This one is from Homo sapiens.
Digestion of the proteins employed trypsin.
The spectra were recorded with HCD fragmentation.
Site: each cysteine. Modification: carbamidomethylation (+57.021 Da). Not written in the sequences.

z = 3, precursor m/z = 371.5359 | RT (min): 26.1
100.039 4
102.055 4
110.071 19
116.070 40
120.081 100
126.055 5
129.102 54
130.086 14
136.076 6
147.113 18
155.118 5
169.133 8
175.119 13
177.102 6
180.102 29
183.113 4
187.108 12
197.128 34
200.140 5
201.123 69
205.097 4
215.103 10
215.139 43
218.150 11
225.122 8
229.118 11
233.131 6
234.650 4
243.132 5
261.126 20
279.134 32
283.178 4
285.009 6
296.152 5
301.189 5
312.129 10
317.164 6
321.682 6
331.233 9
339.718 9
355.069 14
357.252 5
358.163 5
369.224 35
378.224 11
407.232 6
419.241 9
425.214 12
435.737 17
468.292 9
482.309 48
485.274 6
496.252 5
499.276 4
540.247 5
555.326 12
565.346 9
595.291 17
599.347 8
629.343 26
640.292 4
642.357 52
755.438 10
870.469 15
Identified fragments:
147.113 → y1 +K
218.150 → y2 +A
331.233 → y3 +L
468.292 → y4 +H
234.650 → y4^2
555.326 → y5 +S
642.357 → y6 +S
321.682 → y6^2
755.438 → y7 +L
378.224 → y7^2
870.469 → y8 +D
435.737 → y8^2
485.274 → y9^2 +V
243.132 → b2 +(ac)-TV
358.163 → b3 +D
129.102 → y1-H2O
130.086 → y1-NH3
200.140 → y2-H2O
201.123 → y2-NH3
225.122 → b2-H2O
116.070 → a1
215.139 → a2
187.108 → internal-VD-CO
215.103 → internal-VD
229.118 → internal-DL
312.129 → internal-SSH
425.214 → internal-LSSH
110.071 → immonium H
Putative IDs:
1) (ac)-TVDLSSHLAK 99%
PTMs: acetylation on the N-terminus; Monoisotopic mass: 1111.5873 Da; Taxon: Homo sapiens